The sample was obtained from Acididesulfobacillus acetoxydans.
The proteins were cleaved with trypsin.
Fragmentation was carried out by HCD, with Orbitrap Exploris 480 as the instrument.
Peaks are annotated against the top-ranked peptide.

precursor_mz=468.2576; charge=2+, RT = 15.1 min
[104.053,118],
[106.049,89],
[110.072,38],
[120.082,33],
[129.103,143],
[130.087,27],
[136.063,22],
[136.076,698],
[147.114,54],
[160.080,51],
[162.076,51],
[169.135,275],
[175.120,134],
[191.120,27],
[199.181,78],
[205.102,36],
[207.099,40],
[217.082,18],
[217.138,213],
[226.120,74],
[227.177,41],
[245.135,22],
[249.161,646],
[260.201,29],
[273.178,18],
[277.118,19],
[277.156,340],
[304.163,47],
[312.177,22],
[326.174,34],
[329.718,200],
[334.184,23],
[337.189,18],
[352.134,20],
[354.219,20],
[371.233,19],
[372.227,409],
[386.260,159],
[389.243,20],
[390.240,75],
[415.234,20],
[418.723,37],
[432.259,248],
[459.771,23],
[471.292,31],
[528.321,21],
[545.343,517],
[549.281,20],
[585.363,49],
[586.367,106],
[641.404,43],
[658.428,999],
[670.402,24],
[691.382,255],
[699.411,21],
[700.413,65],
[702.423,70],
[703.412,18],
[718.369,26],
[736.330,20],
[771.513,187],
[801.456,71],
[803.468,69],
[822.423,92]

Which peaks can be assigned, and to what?
immonium M at 104.053, y1-H2O at 129.103, y1-NH3 at 130.087, immonium Y at 136.076, y1 at 147.114, a2 at 217.138, b2 at 245.135, MGY internal at 352.134, y3-H2O at 354.219, y3 at 372.227, y4 at 471.292, y6 at 691.382, y7 at 822.423

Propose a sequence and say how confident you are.
LMGYVPQK 98%

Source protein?
ABC transporter (DEACI_2646, A0A8S0Y3E8), residues 82 to 89.

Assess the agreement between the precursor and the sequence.
The theoretical value, m/z 468.2546, yields a relative error of +6.4 ppm.

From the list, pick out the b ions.
b2.

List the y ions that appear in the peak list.
y1, y3, y4, y6 and y7.